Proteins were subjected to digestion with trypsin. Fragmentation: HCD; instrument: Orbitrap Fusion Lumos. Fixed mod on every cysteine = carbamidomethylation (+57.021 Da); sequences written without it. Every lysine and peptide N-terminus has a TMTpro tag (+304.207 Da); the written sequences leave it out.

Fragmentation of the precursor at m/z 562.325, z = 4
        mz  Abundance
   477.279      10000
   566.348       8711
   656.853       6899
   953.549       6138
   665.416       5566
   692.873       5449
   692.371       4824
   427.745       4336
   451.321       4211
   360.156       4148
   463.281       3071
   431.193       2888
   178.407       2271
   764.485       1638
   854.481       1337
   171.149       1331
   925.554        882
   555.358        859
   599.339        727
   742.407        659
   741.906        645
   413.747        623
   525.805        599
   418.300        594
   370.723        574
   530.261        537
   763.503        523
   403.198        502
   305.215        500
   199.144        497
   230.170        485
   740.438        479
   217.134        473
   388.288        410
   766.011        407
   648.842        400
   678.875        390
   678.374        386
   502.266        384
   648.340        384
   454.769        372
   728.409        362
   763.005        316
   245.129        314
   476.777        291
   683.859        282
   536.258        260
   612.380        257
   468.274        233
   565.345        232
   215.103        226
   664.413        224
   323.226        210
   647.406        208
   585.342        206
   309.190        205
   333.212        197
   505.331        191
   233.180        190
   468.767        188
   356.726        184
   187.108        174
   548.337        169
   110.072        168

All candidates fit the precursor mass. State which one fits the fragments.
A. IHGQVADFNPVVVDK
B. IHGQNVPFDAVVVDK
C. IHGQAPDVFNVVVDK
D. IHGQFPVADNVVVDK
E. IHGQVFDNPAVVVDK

IHGQNVPFDAVVVDK, listed as B. For the b and y ions, the match counts are 12 for A, 19 for B, 13 for C, 12 for D and 13 for E.

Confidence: 99%
Explained peaks: 477.279 -> b6^2+, 566.348 -> y2, 656.853 -> b9^2+, 953.549 -> b6, 665.416 -> y3, 692.873 -> b10^2+ isotope, 692.371 -> b10^2+, 427.745 -> b5^2+, 451.321 -> y1, 360.156 -> internal-PFD, 431.193 -> internal-PFDA, 764.485 -> y4, 854.481 -> b5, 171.149 -> internal-VV-28, 925.554 -> a6, 555.358 -> b2, 599.339 -> b8^2+, 742.407 -> b11^2+ isotope, 741.906 -> b11^2+, 525.805 -> b7^2+, 418.300 -> b1, 370.723 -> b4^2+, 530.261 -> internal-PFDAV, 305.215 -> tag ion, 199.144 -> internal-VV, 740.438 -> b4, 217.134 -> internal-PF-28, 648.842 -> b9-17^2+ isotope, 648.340 -> b9-17^2+, 245.129 -> internal-PF, 683.859 -> b10-17^2+, 612.380 -> b3, 468.274 -> b6-18^2+, 215.103 -> internal-VD, 647.406 -> y3-18, 333.212 -> y3^2+, 468.767 -> b6-17^2+, 187.108 -> internal-VD-28, 548.337 -> y2-18, 110.072 -> immonium H